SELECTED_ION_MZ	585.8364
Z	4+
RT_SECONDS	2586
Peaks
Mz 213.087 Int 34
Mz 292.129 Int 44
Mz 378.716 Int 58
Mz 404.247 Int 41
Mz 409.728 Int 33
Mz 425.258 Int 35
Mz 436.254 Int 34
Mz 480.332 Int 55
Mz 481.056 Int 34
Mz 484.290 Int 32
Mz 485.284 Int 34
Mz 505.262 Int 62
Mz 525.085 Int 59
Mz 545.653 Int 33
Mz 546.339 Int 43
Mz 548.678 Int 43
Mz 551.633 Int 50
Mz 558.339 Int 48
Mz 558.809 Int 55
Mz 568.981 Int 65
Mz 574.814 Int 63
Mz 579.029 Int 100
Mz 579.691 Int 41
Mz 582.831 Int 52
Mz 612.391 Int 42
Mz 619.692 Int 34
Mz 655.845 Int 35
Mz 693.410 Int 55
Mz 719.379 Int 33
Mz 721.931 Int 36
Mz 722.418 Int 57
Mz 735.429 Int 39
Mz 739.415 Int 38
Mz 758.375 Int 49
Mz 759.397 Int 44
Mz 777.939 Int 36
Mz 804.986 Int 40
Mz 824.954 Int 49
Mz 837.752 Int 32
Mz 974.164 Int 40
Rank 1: RLPLPDPLKYYLLYYREK - probable
Modified residues: none
Elemental formula: C114H174N26O27
Precursor mass error: +5.3 ppm
Share of listed intensity explained: 13%
Bonds covered: 5 of 17
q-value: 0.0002
Protein match: Protein-L-isoaspartate O-methyltransferase domain-containing protein 2 (Pcmtd2, Q8BHD8)
Location: 342-359
Species: Mus musculus
Precursor neutral mass: 2339.316 Da
Fragment annotation: 480.332 b4, 655.845 y9²⁺, 735.429 b12²⁺, 758.375 y5, 824.954 y12²⁺

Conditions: Species: Mus musculus. Recorded for this sample: material: liver; extract: endogenous peptide extract. Digestion: none; peptides measured without protease treatment. Spectra were acquired on timsTOF HT.